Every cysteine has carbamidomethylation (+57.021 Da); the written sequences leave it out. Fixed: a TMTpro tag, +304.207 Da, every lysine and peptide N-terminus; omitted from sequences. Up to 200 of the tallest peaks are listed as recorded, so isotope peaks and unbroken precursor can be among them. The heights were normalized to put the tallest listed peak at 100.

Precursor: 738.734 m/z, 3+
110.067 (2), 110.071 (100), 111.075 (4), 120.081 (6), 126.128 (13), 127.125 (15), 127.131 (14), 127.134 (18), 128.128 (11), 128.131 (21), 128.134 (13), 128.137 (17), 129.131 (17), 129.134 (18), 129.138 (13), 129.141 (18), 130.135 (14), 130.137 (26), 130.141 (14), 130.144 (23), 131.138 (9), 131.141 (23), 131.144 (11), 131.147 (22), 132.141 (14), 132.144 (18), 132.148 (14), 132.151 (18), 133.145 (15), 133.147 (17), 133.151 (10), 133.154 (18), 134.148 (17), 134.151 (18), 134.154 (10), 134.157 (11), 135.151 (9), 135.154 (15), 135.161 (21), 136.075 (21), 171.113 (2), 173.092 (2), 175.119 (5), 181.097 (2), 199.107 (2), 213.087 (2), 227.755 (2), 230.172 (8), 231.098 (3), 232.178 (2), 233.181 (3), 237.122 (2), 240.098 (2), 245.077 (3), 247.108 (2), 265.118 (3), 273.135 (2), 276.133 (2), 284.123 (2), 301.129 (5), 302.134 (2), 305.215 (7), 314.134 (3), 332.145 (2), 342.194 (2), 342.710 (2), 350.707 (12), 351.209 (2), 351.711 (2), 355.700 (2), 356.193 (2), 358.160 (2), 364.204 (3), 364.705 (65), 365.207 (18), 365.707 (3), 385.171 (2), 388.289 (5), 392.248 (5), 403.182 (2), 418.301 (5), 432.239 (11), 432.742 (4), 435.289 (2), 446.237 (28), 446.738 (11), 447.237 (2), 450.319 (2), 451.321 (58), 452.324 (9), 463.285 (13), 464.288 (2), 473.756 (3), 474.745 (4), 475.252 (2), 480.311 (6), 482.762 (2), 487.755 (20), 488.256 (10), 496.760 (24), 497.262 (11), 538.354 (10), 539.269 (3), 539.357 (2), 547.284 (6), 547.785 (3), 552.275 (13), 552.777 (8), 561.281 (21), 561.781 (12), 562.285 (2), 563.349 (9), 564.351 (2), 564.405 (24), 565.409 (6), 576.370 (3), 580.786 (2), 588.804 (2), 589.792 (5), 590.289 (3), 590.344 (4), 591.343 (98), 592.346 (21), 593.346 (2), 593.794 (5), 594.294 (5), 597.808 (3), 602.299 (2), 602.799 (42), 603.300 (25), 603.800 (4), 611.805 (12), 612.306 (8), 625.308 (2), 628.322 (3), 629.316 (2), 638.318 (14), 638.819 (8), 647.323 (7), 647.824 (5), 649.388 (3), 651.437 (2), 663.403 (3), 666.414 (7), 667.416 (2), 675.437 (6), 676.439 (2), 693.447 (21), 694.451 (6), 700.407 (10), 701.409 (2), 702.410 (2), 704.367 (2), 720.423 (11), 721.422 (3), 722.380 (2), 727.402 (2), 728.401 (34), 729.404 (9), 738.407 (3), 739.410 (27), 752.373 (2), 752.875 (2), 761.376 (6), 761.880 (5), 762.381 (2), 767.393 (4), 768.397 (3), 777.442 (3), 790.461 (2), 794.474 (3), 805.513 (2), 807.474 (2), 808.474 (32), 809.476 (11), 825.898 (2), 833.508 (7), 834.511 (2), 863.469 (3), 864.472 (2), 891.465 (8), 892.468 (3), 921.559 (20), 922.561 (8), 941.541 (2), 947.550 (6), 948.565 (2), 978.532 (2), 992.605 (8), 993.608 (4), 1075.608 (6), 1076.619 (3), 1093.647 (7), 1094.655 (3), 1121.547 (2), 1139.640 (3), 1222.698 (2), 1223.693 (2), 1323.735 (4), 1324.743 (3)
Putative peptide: SAQHYTETALDEIK (prob. 99%)
Modifications: only the fixed ones | Monoisotopic mass: 2213.1825 Da | Bond coverage: 13 of 13 | Organism: Homo sapiens | Measured neutral mass: 2213.180 Da | Stretches of unproven order: none
Matched peaks:
110.071	immonium H
111.075	immonium H iso1
126.128	reporter
127.125	reporter
127.131	reporter
127.134	reporter
128.128	reporter
128.131	reporter
128.134	reporter
128.137	reporter
129.131	reporter
129.134	reporter
129.138	reporter
129.141	reporter
130.135	reporter
130.137	reporter
130.141	reporter
130.144	reporter
131.138	reporter
131.141	reporter
131.144	reporter
131.147	reporter
132.141	reporter
132.144	reporter
132.148	reporter
132.151	reporter
133.145	reporter
133.147	reporter
133.151	reporter
133.154	reporter
134.148	reporter
134.151	reporter
134.154	reporter
134.157	reporter
135.151	reporter
135.154	reporter
135.161	reporter
136.075	immonium Y
173.092	internal TA
213.087	internal TE-H2O
231.098	internal TE
237.122	internal YT-CO
245.077	internal DE
247.108	internal YT-H2O
265.118	internal YT
273.135	internal HY-CO
284.123	internal ETA-H2O
301.129	internal HY
302.134	internal ETA
305.215	whole tag
314.134	internal TET-H2O
332.145	internal TET
355.700	b4-H2O++
356.193	b4-NH3++
358.160	internal LDE
364.705	b4++
365.207	b4++ iso1
365.707	b4++ iso2
392.248	b1+
403.182	internal TETA
435.289	a2+
446.237	b5++
446.738	b5++ iso1
447.237	b5++ iso2
451.321	y1+
452.324	y1+ iso1
463.285	b2+
464.288	b2+ iso1
487.755	b6-H2O++
488.256	b6-H2O++ iso1
496.760	b6++
497.262	b6++ iso1
552.275	b7-H2O++
552.777	b7-H2O++ iso1
561.281	b7++
561.781	b7++ iso1
562.285	b7++ iso2
563.349	a3+
564.351	a3+ iso1
564.405	y2+
565.409	y2+ iso1
591.343	b3+
592.346	b3+ iso1
593.346	b3+ iso2
602.799	b8-H2O++
603.300	b8-H2O++ iso1
603.800	b8-H2O++ iso2
611.805	b8++
612.306	b8++ iso1
638.318	b9-H2O++
638.819	b9-H2O++ iso1
647.323	b9++
647.824	b9++ iso1
675.437	y3-H2O+
676.439	y3-H2O+ iso1
693.447	y3+
694.451	y3+ iso1
700.407	a4+
701.409	a4+ iso1
728.401	b4+
729.404	b4+ iso1
752.373	b11-H2O++
752.875	b11-H2O++ iso1
761.376	b11++
761.880	b11++ iso1
762.381	b11++ iso2
790.461	y4-H2O+
808.474	y4+
809.476	y4+ iso1
825.898	b12++
863.469	a5+
864.472	a5+ iso1
891.465	b5+
892.468	b5+ iso1
921.559	y5+
922.561	y5+ iso1
1093.647	y7+
1094.655	y7+ iso1
1121.547	b7+
1323.735	y9+
1324.743	y9+ iso1

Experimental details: Organism of origin: Homo sapiens. Sample conditions: material: cells. Protein digestion was performed with trypsin. How were the ions fragmented? By HCD.